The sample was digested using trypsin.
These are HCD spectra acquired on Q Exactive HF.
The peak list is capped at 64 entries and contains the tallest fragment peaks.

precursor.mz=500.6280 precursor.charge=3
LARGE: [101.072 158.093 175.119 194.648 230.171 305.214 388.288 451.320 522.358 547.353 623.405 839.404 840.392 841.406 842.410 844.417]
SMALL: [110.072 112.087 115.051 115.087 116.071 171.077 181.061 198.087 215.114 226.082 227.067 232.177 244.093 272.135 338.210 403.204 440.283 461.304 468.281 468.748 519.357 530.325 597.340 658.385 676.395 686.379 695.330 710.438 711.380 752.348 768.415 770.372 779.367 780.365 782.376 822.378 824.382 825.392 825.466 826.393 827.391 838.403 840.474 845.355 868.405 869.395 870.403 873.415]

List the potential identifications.
* NK[+304.2071]QDSTAK[+304.2071], 99%

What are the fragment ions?
imm(Q) 101.072
tag ion 305.214
b3^2+ 338.210
y1 451.320
y6-NH3^2+ 468.748
a2 519.357
y2 522.358
b2-NH3 530.325
b2 547.353
y3 623.405
b3-NH3 658.385
internal K[+304.2071]QD 676.395
y4 710.438
y5 825.466